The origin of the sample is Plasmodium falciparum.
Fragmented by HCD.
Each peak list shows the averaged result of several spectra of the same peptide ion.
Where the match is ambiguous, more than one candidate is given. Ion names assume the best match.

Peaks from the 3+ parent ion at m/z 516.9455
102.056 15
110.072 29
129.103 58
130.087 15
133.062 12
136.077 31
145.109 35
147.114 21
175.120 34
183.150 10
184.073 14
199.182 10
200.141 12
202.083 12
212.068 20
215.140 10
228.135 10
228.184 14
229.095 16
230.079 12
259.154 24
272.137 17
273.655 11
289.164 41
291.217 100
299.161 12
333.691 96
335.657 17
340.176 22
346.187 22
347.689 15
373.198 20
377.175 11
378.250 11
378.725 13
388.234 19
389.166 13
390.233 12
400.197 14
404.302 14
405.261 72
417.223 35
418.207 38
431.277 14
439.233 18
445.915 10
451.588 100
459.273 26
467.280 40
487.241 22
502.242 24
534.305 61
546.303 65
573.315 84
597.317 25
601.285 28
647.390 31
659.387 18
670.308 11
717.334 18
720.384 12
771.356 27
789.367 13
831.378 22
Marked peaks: {"291.217": "y(1)", "405.261": "y(2)", "534.305": "y(3)", "145.109": "tag ion", "647.390": "y(4)", "601.285": "b(4)", "771.356": "b(6)-18", "259.154": "b(1)", "487.241": "b(3)", "373.198": "b(2)", "388.234": "y(2)-17", "102.056": "imm E", "789.367": "b(6)", "670.308": "b(5)-18"}
Interpretation: [iTRAQ4plex]-NNNNSTLIENK[iTRAQ4plex]
Conf.: very strong, 99%
Mods: an iTRAQ 4-plex tag on the N-terminus and an iTRAQ 4-plex tag on K11
Elemental formula: C58[13C]6H109N19[15N]2O23
Calculated mass: 1547.8147 Da
Intensity explained: 28%